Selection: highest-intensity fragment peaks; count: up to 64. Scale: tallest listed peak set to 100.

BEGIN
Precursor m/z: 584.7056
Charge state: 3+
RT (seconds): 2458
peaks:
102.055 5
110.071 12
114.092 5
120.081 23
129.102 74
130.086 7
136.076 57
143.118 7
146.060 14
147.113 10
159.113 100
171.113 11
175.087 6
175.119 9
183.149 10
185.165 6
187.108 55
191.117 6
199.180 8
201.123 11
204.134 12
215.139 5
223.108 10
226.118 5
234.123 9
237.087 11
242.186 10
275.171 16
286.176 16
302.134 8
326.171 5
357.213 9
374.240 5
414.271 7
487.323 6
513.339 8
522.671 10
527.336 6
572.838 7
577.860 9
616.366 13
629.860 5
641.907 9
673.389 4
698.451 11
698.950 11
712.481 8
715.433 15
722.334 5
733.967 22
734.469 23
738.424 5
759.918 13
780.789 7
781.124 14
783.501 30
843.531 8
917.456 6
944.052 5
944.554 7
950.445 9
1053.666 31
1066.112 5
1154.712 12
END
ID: SVVALKTPIKVELVAGK 99%
PTMs: none
Formula: C81H146N20O22
Calculated mass: 1751.0921 Da
Precursor mass error: +1.7 ppm
Share of listed intensity explained: 63%
Backbone bonds with an ion: 14 of 16
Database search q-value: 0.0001
Organism: Homo sapiens
Observed mass: 1751.095 Da
Residues whose order the peaks leave open: S1-V2, P8-I9
Assigned peaks:
102.055 E immonium
129.102 y1-18
130.086 y1-17
143.118 int(VA-28)
147.113 y1
159.113 a2
171.113 int(VA)
187.108 b2
204.134 y2
242.186 int(LK)
275.171 y3
286.176 b3
357.213 b4
374.240 y4
414.271 int(ALKT)
487.323 y5
522.671 y15^3
527.336 y10^2
577.860 y11^2
616.366 y6
641.907 y12^2
698.451 y13^2
698.950 y13^2 iso1
715.433 y7
733.967 y14^2
734.469 y14^2 iso1
783.501 y15^2
843.531 y8
1053.666 y10
1154.712 y11

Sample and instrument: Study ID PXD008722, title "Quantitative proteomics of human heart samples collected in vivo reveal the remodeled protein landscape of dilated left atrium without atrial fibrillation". Species of origin: Homo sapiens. Digested with trypsin. Fragmentation by HCD; spectra measured on Q Exactive.